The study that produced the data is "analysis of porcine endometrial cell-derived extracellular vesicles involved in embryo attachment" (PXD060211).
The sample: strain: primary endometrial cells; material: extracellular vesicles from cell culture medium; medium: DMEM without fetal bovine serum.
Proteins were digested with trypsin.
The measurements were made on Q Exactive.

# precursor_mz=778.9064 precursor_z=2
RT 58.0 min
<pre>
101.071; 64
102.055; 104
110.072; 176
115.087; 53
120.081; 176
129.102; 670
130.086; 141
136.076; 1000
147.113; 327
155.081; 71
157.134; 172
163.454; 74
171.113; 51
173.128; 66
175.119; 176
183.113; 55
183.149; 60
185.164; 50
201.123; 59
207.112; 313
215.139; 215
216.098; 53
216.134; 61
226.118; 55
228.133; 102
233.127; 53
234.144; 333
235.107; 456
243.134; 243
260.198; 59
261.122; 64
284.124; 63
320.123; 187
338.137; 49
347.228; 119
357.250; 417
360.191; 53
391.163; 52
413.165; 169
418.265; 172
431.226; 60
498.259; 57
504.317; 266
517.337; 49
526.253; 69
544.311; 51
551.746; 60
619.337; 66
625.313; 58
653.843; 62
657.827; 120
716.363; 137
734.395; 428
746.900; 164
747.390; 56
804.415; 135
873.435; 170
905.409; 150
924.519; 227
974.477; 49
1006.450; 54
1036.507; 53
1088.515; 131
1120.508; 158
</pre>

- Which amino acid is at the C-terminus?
  Lysine, i.e. K.

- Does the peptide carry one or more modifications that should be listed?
  Yes. On the peptide: oxidation on M3.

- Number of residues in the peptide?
  13 residues long.

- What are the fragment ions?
  imm. Y at 136.076, y1-H2O at 129.102, y2 at 234.144, y1 at 147.113, b2 at 243.134, y8 at 924.519, a2 at 215.139, imm. F at 120.081, y4 at 418.265, prec-CH4SO²⁺ at 746.900, y1-NH3 at 130.086, b6-CH4SO at 716.363, y3 at 347.228, imm. E at 102.055, y2-H2O at 216.134, int(PYVA) at 431.226, int(PYV) at 360.191, int(M[Oxidation]DK) at 391.163, int(PYVAL) at 544.311, y5 at 517.337

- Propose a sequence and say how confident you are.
  LEM[Oxidation]DKFPYVALSK, very high, 99%

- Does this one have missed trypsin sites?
  1 found, after K5.

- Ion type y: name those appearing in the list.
  y1, y2, y3, y4, y5 and y8.